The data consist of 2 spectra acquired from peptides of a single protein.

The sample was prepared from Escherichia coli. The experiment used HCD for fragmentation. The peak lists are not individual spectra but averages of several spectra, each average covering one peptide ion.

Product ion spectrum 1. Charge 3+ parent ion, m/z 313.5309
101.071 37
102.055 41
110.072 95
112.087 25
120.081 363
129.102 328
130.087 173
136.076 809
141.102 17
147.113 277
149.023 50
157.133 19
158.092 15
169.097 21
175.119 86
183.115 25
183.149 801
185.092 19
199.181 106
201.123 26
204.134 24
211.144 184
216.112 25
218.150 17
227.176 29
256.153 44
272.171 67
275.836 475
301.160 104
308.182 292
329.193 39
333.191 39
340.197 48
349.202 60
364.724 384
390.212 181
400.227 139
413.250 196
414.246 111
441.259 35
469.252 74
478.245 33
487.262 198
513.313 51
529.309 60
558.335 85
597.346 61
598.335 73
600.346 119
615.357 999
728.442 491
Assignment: LPLGSRPAK (0.99)
Interpreted peaks: R-NH3 immonium 112.087; y1-H2O 129.102; y1-NH3 130.087; internal-PA-CO 141.102; y1 147.113; internal-PA 169.097; a2 183.149; y2-NH3 201.123; b2 211.144; y2 218.150; y8³⁺ 275.836; internal-GSR 301.160; y6²⁺ 308.182; y7²⁺ 364.724; y8²⁺ 413.250; internal-LGSR 414.246; y5 558.335; y6-H2O 597.346; y6-NH3 598.335; y6 615.357; y7 728.442

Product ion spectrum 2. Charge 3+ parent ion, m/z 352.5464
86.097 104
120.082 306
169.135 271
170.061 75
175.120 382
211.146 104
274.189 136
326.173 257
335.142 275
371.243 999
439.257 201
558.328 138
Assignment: LPVEFVPVR (0.99)
Interpreted peaks: L/I immonium 86.097; F immonium 120.082; y1 175.120; b2 211.146; y2 274.189; internal-PVE 326.173; y3 371.243; b4 439.257

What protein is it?
Phosphoenolpyruvate carboxylase (ppc, P00864).

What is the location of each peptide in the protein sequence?
LPVEFVPVR (236-244), LPLGSRPAK (694-702).

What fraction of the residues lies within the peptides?
The protein has 883 residues and they cover 18 of them (2%).